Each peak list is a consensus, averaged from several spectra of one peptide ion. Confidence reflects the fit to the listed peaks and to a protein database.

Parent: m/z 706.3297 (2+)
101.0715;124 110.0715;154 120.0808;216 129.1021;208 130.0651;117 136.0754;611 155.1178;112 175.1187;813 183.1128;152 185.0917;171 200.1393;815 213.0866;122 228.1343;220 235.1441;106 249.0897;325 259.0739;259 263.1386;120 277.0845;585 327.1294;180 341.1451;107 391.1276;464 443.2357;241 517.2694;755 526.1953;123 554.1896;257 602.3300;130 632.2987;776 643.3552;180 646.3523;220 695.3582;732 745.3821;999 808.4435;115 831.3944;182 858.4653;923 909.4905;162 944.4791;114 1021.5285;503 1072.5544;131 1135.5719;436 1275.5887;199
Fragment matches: 136.0754 = immonium Y, 175.1187 = y_1+, 200.1393 = int NL-CO, 213.0866 = b_2-CH4SO+, 228.1343 = int NL, 249.0897 = a_2+, 259.0739 = b_2-H2O+, 277.0845 = b_2+, 327.1294 = b_3-CH4SO+, 391.1276 = b_3+, 517.2694 = y_4+, 526.1953 = a_4+, 554.1896 = b_4+, 632.2987 = y_5+, 745.3821 = y_6+, 831.3944 = b_7-CH4SO+, 858.4653 = y_7+, 1021.5285 = y_8+, 1135.5719 = y_9+
Candidate: M[Oxidation]ENYLIDNLDR 0.99
Elemental formula: C59H94N16O22S | Theoretical neutral mass: 1410.6449 Da | Share of listed intensity explained: 71% | From protein: Regulatory protein AsnC (asnC, P0ACI6) | Residues: 1-11 | Order not fixed by the main ion series: M1-E2, N8-D10

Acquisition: The origin of the sample is Escherichia coli. Ion dissociation was performed by HCD.